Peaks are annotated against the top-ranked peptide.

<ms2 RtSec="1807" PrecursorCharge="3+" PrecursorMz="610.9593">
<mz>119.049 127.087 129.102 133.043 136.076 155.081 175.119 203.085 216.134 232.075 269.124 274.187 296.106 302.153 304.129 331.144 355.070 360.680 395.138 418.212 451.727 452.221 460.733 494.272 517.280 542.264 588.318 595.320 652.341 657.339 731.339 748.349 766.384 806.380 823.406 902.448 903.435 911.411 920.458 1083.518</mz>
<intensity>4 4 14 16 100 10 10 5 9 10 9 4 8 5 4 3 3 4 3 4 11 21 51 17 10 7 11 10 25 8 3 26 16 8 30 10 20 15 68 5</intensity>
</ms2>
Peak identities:
* 175.119 = y1 +R
* 274.187 = y2 +V
* 494.272 = y4 +GY
* 595.320 = y5 +T
* 652.341 = y6 +G
* 766.384 = y7 +N
* 823.406 = y8 +G
* 920.458 = y9 +P
* 460.733 = y9++
* 1083.518 = y10 +Y
* 542.264 = y10++
* 216.134 = b2 +SK
* 418.212 = b4 +AM
* 517.280 = b5 +V
* 588.318 = b6 +A
* 748.349 = b7 +C(+57.02)
* 911.411 = b8 +Y
* 806.380 = y8-NH3
* 902.448 = y9-H2O
* 903.435 = y9-NH3
* 451.727 = y9-H2O++
* 452.221 = y9-NH3++
* 127.087 = int PG-CO
* 155.081 = int PG
* 203.085 = int AM
* 232.075 = int AC(+57.02)
* 269.124 = int PGN
* 302.153 = int AMV
* 331.144 = int VAC(+57.02)
* 395.138 = int AC(+57.02)Y
* 133.043 = C(cam) immonium
* 136.076 = Y immonium
Candidate: SKAMVAC(+57.02)YPGNGTGYVR - very strong, 99%
Formula: C78H123N23O24S2 | Precursor mass error: +0.4 ppm | Intensity explained: 92% | Bond coverage: 13 of 16 | From protein: Prolyl hydroxylase EGLN3 (EGLN3, Q9H6Z9) | Position in protein: 118-134 | Observed mass: 1829.856 Da

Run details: Sample origin: Homo sapiens. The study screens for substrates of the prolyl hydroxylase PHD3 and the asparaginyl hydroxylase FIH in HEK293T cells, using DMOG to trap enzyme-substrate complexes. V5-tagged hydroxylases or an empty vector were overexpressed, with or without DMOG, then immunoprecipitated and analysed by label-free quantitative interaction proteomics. Experimental condition: strain: HEK293T; medium: DMEM with 10% fetal calf serum and 2 mM glutamine; method: Q Exactive, HCD, label-free. Proteins were digested with trypsin. The fragmentation method was HCD.